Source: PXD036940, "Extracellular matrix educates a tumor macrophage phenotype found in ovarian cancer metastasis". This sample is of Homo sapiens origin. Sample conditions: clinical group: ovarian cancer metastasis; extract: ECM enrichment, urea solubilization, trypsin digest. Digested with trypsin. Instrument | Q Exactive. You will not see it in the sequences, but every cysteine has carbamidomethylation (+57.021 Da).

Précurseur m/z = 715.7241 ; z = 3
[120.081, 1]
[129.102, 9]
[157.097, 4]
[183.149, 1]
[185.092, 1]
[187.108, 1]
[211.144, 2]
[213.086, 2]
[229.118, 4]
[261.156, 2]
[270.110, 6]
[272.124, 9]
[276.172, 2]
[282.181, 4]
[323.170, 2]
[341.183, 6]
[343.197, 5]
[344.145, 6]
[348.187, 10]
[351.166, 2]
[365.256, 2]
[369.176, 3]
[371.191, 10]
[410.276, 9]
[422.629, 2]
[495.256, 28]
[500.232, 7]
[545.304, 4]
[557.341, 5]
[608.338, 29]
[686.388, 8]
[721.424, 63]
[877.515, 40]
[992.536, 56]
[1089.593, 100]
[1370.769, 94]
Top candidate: [Carbamyl]-LDVEFKPLAPDGVLLFSGGK
Confidence: 0.85
Chemical formula: C100H157N23O29
Matched intensity: 95%
Bonds covered: 13 of 19
Protein's organism: Homo sapiens
Marked peaks: y3 at 261.156 | y4 at 348.187 | y5 at 495.256 | y6 at 608.338 | y7 at 721.424 | y9 at 877.515 | y10 at 992.536 | y11 at 1089.593 | y11^2 at 545.304 | y14 at 1370.769 | b1 at 157.097 | b2 at 272.124 | b3 at 371.191 | b4 at 500.232 | y2-17 at 187.108 | a1 at 129.102 | a3 at 343.197 | PL-28 internal at 183.149 | PD-28 internal at 185.092 | PL internal at 211.144 | PD internal at 213.086 | VE internal at 229.118 | PDG internal at 270.110 | FK internal at 276.172 | PLA internal at 282.181 | DVE internal at 344.145 | PDGV internal at 369.176 | KPLA internal at 410.276 | immonium F at 120.081